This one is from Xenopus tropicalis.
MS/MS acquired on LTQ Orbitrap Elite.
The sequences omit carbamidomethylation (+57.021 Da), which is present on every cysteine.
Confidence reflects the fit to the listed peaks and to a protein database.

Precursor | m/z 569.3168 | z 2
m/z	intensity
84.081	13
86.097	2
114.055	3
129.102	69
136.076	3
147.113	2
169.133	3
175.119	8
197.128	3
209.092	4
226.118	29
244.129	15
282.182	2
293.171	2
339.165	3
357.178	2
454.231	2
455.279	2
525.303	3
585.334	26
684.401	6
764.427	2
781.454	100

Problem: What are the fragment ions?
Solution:
| m/z | ion |
|---|---|
| 175.119 | y1 +R |
| 585.334 | y5 |
| 293.171 | y5^2 |
| 684.401 | y6 +V |
| 781.454 | y7 +P |
| 455.279 | y8^2 +K |
| 114.055 | b1 +[Acetyl]-A |
| 357.178 | b3 +DK |
| 454.231 | b4 +P |
| 764.427 | y7-NH3 |
| 339.165 | b3-H2O |
| 169.133 | internal PV-CO |
| 197.128 | internal PV |
| 244.129 | internal DK |
| 282.182 | internal PLA |
| 84.081 | imm K-NH3 |
| 86.097 | imm L/I |

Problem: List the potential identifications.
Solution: [Acetyl]-ADKPVPLAER - 85%; else ADK[Acetyl]PVPLAER - 15%

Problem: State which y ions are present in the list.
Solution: y1, y5, y6, y7 and y8.